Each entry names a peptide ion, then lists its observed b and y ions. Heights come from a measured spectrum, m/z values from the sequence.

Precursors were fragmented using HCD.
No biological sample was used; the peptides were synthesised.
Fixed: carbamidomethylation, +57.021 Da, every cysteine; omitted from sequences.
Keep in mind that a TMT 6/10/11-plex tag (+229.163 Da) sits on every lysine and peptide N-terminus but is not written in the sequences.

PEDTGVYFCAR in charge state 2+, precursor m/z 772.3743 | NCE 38
<175.119, 100> y1
<571.292, 62> b3
<553.255, 51> y4
<973.456, 50> y8
<828.430, 38> b6
<729.362, 37> b5
<991.493, 25> b7
<456.266, 16> b2
<246.156, 14> y2
<716.318, 11> y5
<872.408, 11> y7
<406.187, 8> y3
<672.340, 8> b4
<1088.483, 8> y9
<1138.562, 5> b8

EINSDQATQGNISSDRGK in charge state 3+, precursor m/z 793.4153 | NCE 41
<359.213, 100> b1
<788.399, 71> b5
<295.203, 44> y3 2+
<586.340, 35> b3
<433.297, 33> y2
<472.297, 33> b2
<916.457, 27> b6
<589.398, 25> y3
<795.924, 17> y13 2+
<878.489, 16> y6
<673.372, 15> b4
<987.494, 14> b7
<1162.638, 13> y9
<376.276, 11> y1
<696.376, 10> y11 2+
<731.894, 10> y12 2+
<1088.542, 8> b8
<581.823, 7> y9 2+
<645.852, 7> y10 2+
<953.974, 7> y16 2+
<791.457, 6> y5
<439.748, 5> y6 2+
<853.437, 5> y14 2+
<896.953, 5> y15 2+
<991.573, 5> y7
<1010.516, 5> y17 2+
<1290.696, 5> y10
<1391.744, 5> y11
<352.716, 4> y4 2+
<496.290, 4> y7 2+
<553.312, 4> y8 2+
<1105.616, 4> y8
<1216.601, 4> b9
<1462.781, 3> y12
<396.232, 2> y5 2+
<704.425, 2> y4

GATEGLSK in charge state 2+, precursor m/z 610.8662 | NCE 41
<376.276, 100> y1
<463.308, 94> y2
<645.341, 75> b5
<633.413, 63> y4
<588.319, 56> b4
<758.425, 53> b6
<287.192, 47> b1
<358.229, 47> b2
<459.276, 40> b3
<845.457, 37> b7
<762.456, 20> y5
<576.392, 16> y3

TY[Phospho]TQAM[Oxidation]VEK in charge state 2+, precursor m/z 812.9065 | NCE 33
<376.276, 100> y1
<505.318, 53> y2
<803.354, 42> b4
<874.391, 39> b5
<331.218, 35> b1
<604.387, 35> y3
<574.248, 19> b2
<675.295, 17> b3
<1249.537, 17> b8
<822.459, 16> y5
<751.422, 14> y4
<1120.495, 14> b7
<1021.426, 13> b6
<1051.566, 9> y7
<950.518, 6> y6
<1294.595, 6> y8

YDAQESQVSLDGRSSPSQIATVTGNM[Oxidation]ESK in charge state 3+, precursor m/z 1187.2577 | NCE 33
<1048.036, 100> y18 2+
<508.260, 88> b2
<1465.701, 50> b11
<463.308, 38> y2
<836.399, 38> b5
<376.276, 25> y1
<393.234, 25> b1
<707.356, 25> b4
<1011.498, 25> y7
<1139.561, 25> b19 2+
<1150.558, 25> b8
<1175.080, 25> b20 2+
<579.298, 12> b3
<926.947, 12> b15 2+
<1051.489, 12> b7
<1083.019, 12> b18 2+
<1225.604, 12> b21 2+
<1275.138, 12> b22 2+

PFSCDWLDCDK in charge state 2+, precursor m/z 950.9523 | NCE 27
<376.276, 100> y1
<836.381, 81> b5
<651.333, 70> y3
<1065.524, 57> y6
<1250.571, 32> b8
<1525.629, 25> b10
<474.291, 19> b2
<766.360, 16> y4
<561.323, 12> b3
<1022.460, 9> b6
<879.444, 8> y5
<491.303, 7> y2
<721.354, 6> b4
<1135.544, 6> b7
<1180.551, 5> y7
<1427.613, 4> y9
<1574.682, 3> y10
<1340.581, 2> y8

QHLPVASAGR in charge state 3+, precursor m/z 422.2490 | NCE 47
<358.229, 100> b1
<495.288, 39> b2
<461.247, 27> y5
<175.119, 20> y1
<560.315, 14> y6
<657.368, 10> y7
<390.210, 9> y4
<248.147, 4> b2 2+
<303.178, 4> y3
<232.140, 3> y2
<608.372, 2> b3

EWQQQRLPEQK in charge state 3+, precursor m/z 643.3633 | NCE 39
<359.213, 100> b1
<730.430, 81> y4
<673.351, 71> b3
<545.292, 59> b2
<376.276, 42> y1
<504.334, 36> y2
<801.409, 33> b4
<633.377, 27> y3
<543.288, 24> b6 2+
<929.468, 23> b5
<843.514, 16> y5
<785.439, 8> y10 2+
<712.878, 6> b9 2+
<564.340, 5> y7 2+
<1085.569, 5> b6
<365.718, 4> y4 2+
<500.311, 3> y6 2+

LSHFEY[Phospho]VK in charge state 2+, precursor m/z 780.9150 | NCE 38
<376.276, 100> y1
<343.254, 72> b1
<430.286, 38> b2
<567.345, 31> b3
<994.485, 29> y5
<1218.576, 21> y7
<843.456, 19> b5
<714.414, 16> b4
<718.374, 16> y3
<475.344, 15> y2
<847.416, 11> y4
<1086.486, 10> b6
<1131.544, 9> y6
<1185.554, 8> b7
<566.276, 7> y6 2+
<543.747, 4> b6 2+
<609.792, 4> y7 2+
<422.232, 3> b5 2+
<497.746, 2> y5 2+

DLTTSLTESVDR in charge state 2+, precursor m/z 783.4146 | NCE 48
<175.119, 100> y1
<345.197, 81> b1
<747.409, 26> b5
<458.281, 25> b2
<476.246, 20> y4
<559.329, 20> b3
<660.377, 13> b4
<290.146, 7> y2
<706.337, 5> y6
<860.493, 5> b6
<389.214, 4> y3
<1007.500, 4> y9
<1221.632, 4> y11
<605.289, 3> y5
<906.453, 3> y8

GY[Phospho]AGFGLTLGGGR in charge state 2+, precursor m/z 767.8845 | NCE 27
<346.183, 100> y4
<805.348, 76> b5
<560.315, 72> y6
<975.454, 66> b7
<459.267, 58> y5
<862.370, 48> b6
<530.221, 47> b2
<730.421, 47> y8
<175.119, 44> y1
<601.258, 39> b3
<1360.650, 33> b12
<877.489, 31> y9
<658.280, 30> b4
<1189.586, 30> b9
<934.510, 27> y10
<289.162, 25> y3
<287.192, 23> b1
<1005.548, 20> y11
<1303.629, 18> b11
<232.140, 17> y2

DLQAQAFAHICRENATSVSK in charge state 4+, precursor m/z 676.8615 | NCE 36
<851.449, 100> y13 2+
<815.930, 99> y12 2+
<463.308, 93> y2
<586.340, 93> b3
<747.401, 89> y11 2+
<376.276, 72> y1
<657.377, 71> b4
<856.473, 69> b6
<649.408, 59> y4
<785.435, 54> b5
<690.859, 52> y10 2+
<924.983, 50> y14 2+
<960.502, 45> y15 2+
<1074.578, 35> b8
<935.536, 34> y7
<562.376, 28> y3
<750.456, 28> y5
<606.322, 26> b9 2+
<1003.541, 26> b7
<458.281, 22> b2
<628.651, 22> b14 3+
<544.289, 21> y12 3+
<652.330, 20> b15 3+
<662.864, 17> b10 2+
<345.197, 13> b1
<1024.531, 10> y16 2+
<686.013, 8> b16 3+
<821.493, 8> y6
<942.473, 8> b14 2+
<977.991, 8> b15 2+
<610.843, 7> y9 2+
<715.023, 7> b17 3+

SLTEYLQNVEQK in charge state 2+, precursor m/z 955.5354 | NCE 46
<660.377, 100> b4
<317.202, 91> b1
<430.286, 51> b2
<531.334, 49> b3
<823.440, 41> b5
<376.276, 32> y1
<504.334, 23> y2
<633.377, 19> y3
<936.524, 14> b6
<1064.583, 7> b7
<846.488, 6> y5
<732.445, 4> y4
<1178.625, 3> b8

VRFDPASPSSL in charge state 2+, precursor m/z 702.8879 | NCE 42
<747.435, 100> b4
<219.134, 32> y2
<403.219, 29> y4
<501.782, 22> b7 2+
<132.102, 17> y1
<422.748, 17> b5 2+
<458.266, 17> b6 2+
<329.239, 12> b1
<485.340, 12> b2
<306.166, 10> y3
<1002.557, 10> b7
<490.251, 7> y5
<550.309, 7> b8 2+
<593.825, 7> b9 2+
<915.525, 7> b6
<632.408, 5> b3
<658.341, 2> y7
<844.488, 2> b5